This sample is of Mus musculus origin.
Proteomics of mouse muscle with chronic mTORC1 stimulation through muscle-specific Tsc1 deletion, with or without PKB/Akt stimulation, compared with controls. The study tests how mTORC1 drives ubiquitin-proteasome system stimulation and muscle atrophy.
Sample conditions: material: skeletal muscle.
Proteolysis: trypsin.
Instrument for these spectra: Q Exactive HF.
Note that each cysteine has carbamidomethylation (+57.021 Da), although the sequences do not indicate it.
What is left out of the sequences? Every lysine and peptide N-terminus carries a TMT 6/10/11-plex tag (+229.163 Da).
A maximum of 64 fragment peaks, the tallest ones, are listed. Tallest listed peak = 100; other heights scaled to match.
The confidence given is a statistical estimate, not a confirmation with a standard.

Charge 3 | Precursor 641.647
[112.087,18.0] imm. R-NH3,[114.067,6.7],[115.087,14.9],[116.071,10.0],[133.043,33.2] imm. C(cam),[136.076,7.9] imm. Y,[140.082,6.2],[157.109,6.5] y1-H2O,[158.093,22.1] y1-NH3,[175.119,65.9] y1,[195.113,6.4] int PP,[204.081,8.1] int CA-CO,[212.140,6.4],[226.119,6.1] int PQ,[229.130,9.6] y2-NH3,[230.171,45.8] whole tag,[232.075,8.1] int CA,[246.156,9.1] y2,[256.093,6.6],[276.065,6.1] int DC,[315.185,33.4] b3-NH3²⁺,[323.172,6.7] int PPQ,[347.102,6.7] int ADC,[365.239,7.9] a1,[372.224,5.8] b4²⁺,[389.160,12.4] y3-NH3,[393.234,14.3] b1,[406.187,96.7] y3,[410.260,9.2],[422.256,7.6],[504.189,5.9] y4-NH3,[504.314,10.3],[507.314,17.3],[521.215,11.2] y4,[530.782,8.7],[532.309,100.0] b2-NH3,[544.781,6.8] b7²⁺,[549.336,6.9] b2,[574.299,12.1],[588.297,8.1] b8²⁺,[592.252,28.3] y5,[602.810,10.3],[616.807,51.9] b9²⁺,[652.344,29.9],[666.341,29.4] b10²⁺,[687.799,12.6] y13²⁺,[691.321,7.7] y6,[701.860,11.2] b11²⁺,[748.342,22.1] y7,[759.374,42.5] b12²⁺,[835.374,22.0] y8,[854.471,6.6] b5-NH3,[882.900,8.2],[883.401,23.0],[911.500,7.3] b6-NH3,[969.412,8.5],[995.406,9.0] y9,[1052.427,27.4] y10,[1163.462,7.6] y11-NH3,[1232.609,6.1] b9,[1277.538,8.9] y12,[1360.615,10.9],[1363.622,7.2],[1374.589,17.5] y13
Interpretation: YRPPQGCSGVADCAR (very strong, 99%)
Mods: only the fixed ones
Chemical formula: C76[13C]4H128N25[15N]O25S2
Theoretical neutral mass: 1921.9090 Da
Share of listed intensity explained: 81%
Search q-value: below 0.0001
Source protein: Pre-B-cell leukemia transcription factor-interacting protein 1 (Pbxip1, Q3TVI8)
Position in protein: 578-592
Protein's organism: Mus musculus